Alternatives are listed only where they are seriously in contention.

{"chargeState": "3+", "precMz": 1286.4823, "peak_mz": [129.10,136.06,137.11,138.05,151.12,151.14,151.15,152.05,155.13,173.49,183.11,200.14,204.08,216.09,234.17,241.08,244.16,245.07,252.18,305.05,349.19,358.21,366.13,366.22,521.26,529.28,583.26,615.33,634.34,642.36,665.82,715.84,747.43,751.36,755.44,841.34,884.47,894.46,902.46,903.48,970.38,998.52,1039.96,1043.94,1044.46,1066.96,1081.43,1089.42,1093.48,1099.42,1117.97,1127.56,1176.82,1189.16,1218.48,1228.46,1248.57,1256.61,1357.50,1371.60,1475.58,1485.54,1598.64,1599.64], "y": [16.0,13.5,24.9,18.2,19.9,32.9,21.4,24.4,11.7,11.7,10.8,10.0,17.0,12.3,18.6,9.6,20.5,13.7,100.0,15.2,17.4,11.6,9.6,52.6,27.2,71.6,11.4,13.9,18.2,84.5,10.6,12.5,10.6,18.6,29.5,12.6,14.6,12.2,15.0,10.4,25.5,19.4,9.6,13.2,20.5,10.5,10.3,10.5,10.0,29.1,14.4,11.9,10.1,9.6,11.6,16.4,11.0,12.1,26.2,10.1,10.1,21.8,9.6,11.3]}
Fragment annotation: [(252.18, "y2"), (642.36, "y5"), (529.28, "y4"), (366.22, "y3"), (755.44, "y6"), (1099.42, "b9"), (1357.50, "b11"), (970.38, "b8"), (137.11, "y1-H2O"), (1485.54, "b12"), (998.52, "y8"), (234.17, "y2-H2O"), (349.19, "y3-NH3"), (1228.46, "b10"), (884.47, "y7"), (245.07, "internal-ED"), (841.34, "b7"), (1256.61, "y10"), (1127.56, "y9"), (155.13, "y1"), (583.26, "b5"), (1599.64, "b13 iso1"), (1081.43, "b9-H2O"), (1371.60, "y11"), (1598.64, "b13")]
Top candidate: TGEER(+10)EEEEEEQIS(ph)ES(ph)ES(ph)EDEENEIIYNPK(+8)
Chance of being right: 99%
Modified residues: a heavy SILAC label on R5, phosphorylation on S14, phosphorylation on S16, phosphorylation on S18 and a heavy SILAC label on K30
Monoisotopic mass: 3856.4293 Da
Backbone bonds with an ion: 19 of 29
Species: Homo sapiens
Neutral mass: 3856.425 Da

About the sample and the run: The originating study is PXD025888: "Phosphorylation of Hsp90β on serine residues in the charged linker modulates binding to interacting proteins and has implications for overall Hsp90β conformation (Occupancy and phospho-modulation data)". Organism(s): Homo sapiens. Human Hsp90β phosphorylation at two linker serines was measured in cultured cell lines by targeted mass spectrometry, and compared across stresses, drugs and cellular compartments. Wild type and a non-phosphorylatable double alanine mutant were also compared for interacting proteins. Data were collected on Orbitrap Fusion.